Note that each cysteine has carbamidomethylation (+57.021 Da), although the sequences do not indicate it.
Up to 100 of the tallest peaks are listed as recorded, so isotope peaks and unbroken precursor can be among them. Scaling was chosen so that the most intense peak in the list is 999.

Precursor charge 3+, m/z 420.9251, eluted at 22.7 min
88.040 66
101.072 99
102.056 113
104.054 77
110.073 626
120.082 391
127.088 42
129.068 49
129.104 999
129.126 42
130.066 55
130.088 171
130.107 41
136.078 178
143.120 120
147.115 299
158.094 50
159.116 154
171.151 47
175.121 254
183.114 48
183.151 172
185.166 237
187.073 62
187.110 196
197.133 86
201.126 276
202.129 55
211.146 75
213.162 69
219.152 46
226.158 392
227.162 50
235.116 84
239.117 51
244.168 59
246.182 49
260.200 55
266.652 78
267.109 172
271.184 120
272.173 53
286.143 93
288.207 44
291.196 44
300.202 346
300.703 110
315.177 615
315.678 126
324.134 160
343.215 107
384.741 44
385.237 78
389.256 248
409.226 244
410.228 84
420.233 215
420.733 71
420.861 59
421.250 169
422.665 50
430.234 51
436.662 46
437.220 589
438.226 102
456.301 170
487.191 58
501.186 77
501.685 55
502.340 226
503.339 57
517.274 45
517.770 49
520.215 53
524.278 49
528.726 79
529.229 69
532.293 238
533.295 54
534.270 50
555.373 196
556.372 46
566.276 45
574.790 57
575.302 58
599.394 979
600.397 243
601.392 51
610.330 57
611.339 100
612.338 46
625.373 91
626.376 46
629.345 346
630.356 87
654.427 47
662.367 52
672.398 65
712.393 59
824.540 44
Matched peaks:
  599.394 y5
  110.073 immonium H
  437.220 b4
  300.202 y5++
  175.121 y1
  389.256 y3
  409.226 a4
  600.397 y5 iso1
  502.340 y4
  267.109 b2
  324.134 b3
  271.184 y2-NH3
  102.056 immonium E
  300.703 y5++ iso1
  438.226 b4 iso1
  410.228 a4 iso1
  503.339 y4 iso1
  662.367 b6
  239.117 a2
  534.270 b5
  158.094 y1-NH3
  288.207 y2
  824.540 y7
  291.196 y5-H2O++
Proposed peptides:
#1 HEGLPKPLTLR [almost certain]
Modified residues: none
Elemental formula: C57H97N17O15
Precursor mass error: +14.6 ppm
Matched intensity: 36%
Bonds covered: 9 of 10
Precursor neutral mass: 1259.753 Da
Peptide ends: one end was not made by the enzyme
Stretches of unproven order: H1-E2

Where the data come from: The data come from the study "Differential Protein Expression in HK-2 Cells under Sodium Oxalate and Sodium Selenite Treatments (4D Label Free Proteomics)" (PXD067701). Derived from Homo sapiens. Conditions of this sample: strain: HK-2; material: cells; treatment: sodium oxalate. The sample was digested using trypsin. For these measurements the instrument was Q Exactive and fragmentation was done by HCD.